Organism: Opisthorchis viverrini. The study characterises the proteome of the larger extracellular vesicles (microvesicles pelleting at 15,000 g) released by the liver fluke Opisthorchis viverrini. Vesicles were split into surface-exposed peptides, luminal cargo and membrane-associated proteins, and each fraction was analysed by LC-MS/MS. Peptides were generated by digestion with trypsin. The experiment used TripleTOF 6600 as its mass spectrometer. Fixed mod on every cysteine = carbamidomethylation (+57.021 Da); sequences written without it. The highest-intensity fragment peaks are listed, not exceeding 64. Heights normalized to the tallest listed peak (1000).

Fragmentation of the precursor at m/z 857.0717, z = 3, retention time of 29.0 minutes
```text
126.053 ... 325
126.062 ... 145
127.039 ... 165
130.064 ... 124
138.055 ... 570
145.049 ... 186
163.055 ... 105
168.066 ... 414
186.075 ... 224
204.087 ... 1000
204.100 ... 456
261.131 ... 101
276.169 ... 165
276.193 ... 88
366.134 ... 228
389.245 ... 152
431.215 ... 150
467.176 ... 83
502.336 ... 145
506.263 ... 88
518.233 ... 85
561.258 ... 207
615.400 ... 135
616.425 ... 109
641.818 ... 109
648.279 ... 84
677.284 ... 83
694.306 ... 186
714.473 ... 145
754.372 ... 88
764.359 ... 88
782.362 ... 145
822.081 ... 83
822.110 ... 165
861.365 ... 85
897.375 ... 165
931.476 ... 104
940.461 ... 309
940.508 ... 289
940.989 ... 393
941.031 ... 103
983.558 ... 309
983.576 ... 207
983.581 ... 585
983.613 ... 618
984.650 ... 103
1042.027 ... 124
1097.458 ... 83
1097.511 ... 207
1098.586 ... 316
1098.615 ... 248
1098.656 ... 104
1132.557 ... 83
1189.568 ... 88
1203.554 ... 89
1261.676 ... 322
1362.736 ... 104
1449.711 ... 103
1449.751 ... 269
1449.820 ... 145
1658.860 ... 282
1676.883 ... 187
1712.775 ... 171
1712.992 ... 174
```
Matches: {"IN[Glycan:HexNAc2Hex3]STYDPGDVLLITR": "90%"}
Modifications: an N-glycan of composition HexNAc2Hex3 on N2
Monoisotopic mass: 2568.1953 Da
Share of listed intensity explained: 41%
Cleavages seen: 8 of 14
Species: Opisthorchis viverrini
Stretches of unproven order: I1-N2, P7-L11, T14-R15
What each peak is:
- 204.087: ox HexNAc
- 983.581: y9
- 138.055: ox HexNAc fragment
- 168.066: ox HexNAc-2H2O
- 1261.676: y11
- 1449.751: y13
- 1098.615: y10
- 366.134: ox HexHexNAc
- 186.075: ox HexNAc-H2O
- 561.258: b5-H2O
- 1676.883: Y0
- 694.306: b6
- 276.169: y2
- 389.245: y3
- 502.336: y4
- 1042.027: Y2++
- 1362.736: y12
- 467.176: internal STYD
- 677.284: b6-NH3